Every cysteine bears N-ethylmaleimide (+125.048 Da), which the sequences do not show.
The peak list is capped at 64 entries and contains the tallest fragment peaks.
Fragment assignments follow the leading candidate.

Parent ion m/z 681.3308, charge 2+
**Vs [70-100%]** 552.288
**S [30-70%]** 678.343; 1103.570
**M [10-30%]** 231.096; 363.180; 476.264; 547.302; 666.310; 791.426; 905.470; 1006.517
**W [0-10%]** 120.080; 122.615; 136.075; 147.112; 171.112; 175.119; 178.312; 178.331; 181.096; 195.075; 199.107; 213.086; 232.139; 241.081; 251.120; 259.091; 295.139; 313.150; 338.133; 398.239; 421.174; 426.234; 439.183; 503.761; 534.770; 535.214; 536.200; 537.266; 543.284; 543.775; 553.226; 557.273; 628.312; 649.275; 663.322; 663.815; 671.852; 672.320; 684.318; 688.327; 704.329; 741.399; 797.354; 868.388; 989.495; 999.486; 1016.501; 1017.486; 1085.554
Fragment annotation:
y1 +R: 175.119
y2 +G: 232.139
y3 +M: 363.180
y4 +L: 476.264
y5 +A: 547.302
y6 +M: 678.343
y7 +L: 791.426
y8 +N: 905.470
y9 +T: 1006.517
y9++: 503.761
y10 +P: 1103.570
y10++: 552.288
b2 +EE: 259.091
b6: 684.318
b9 +MAL: 999.486
y9-NH3: 989.495
y10-H2O: 1085.554
y10-H2O++: 543.284
y10-NH3++: 543.775
b2-H2O: 241.081
b3-H2O: 338.133
b4-H2O: 439.183
b5-H2O: 553.226
b6-H2O: 666.310
b7-H2O: 797.354
b8-H2O: 868.388
a2: 231.096
parent-H2O++: 672.320
internal PT-CO: 171.112
internal PT-H2O: 181.096
internal PT: 199.107
internal PTN-H2O: 295.139
internal PTN: 313.150
internal PTNL: 426.234
internal PTNLM: 557.273
internal PTNLMA: 628.312
Sequence: EEPTNLMALMGR
Conf.: 99%
Mods: none
Intensity explained: 90%
Backbone bonds with an ion: 10 of 11
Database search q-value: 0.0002

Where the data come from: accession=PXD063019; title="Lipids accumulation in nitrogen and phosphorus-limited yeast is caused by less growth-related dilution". Species in the dataset: Yarrowia lipolytica and Rhodotorula toruloides. Recorded for this sample: strain: IFO0880; material: cells; method: label-free data-dependent acquisition, Orbitrap Fusion Lumos. Proteins were cut into peptides with trypsin. How were the ions fragmented? By HCD.